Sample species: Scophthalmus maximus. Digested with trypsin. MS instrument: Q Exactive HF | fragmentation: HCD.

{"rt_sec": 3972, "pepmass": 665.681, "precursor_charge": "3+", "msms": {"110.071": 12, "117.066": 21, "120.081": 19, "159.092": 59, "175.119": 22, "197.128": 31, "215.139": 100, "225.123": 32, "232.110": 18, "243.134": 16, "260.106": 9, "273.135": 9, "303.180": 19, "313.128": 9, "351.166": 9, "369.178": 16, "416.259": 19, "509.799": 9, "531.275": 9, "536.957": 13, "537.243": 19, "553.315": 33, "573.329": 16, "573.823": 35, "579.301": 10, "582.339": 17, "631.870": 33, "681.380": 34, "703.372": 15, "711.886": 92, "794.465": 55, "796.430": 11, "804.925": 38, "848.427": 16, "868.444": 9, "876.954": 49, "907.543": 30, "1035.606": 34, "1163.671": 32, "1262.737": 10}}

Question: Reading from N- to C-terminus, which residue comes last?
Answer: That is arginine (R).

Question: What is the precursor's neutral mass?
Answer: Evaluating 3 × (m/z − 1.00728) gives 1994.021 Da.

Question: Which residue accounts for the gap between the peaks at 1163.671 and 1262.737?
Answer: The gap comes to 99.066. The residue that fits is valine (V), residue mass 99.068.

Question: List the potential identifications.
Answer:
* ELGSWC(cam)VQQILQHIQR	near certain

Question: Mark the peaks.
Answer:
mz,ion
110.071,immonium H
159.092,immonium W
175.119,y1
215.139,a2
225.123,b2-H2O
232.110,int C(cam)V-CO
243.134,b2
260.106,int C(cam)V
303.180,y2
369.178,b4-H2O
416.259,y3
509.799,y8-NH3²⁺
553.315,y4
573.823,y9-NH3²⁺
582.339,y9²⁺
631.870,y10²⁺
681.380,y5
703.372,y11-NH3²⁺
711.886,y11²⁺
794.465,y6
804.925,y12²⁺
868.444,y14-NH3²⁺
876.954,y14²⁺
907.543,y7
1035.606,y8
1163.671,y9
1262.737,y10